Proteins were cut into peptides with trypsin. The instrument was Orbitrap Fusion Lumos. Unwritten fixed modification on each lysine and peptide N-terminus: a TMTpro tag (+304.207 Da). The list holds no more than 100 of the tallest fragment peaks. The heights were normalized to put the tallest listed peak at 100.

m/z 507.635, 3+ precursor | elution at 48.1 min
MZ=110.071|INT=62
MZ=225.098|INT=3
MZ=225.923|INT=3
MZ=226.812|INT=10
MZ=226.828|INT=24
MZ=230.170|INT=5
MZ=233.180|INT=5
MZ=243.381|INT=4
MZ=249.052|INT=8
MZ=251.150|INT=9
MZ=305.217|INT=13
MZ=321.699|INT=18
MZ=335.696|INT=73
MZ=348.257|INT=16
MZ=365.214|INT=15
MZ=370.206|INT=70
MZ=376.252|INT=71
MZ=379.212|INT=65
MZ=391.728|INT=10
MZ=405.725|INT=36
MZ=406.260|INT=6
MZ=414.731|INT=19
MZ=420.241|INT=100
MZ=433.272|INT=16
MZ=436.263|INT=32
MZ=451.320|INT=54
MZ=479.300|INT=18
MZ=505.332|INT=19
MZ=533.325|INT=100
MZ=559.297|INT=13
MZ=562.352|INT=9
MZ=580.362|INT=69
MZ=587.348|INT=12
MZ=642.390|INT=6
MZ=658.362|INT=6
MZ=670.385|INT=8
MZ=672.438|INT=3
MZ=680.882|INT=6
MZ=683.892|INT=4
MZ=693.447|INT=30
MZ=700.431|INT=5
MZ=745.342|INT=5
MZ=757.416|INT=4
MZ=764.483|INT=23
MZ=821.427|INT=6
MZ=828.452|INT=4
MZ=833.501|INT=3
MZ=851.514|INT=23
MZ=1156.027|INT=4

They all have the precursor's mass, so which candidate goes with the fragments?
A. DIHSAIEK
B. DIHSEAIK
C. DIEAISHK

A, namely DIHSAIEK.

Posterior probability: 99%
Fragment ions: 110.07 immonium H, 225.10 internal-HS, 251.15 internal-IH, 305.22 whole tag, 335.70 b3++, 370.21 b4-H2O++, 379.21 b4++, 405.73 b5-H2O++, 414.73 b5++, 420.24 b1+, 451.32 y1+, 505.33 a2+, 533.33 b2+, 562.35 y2-H2O+, 580.36 y2+, 642.39 a3+, 670.39 b3+, 693.45 y3+, 757.42 b4+, 764.48 y4+, 828.45 b5+, 833.50 y5-H2O+, 851.51 y5+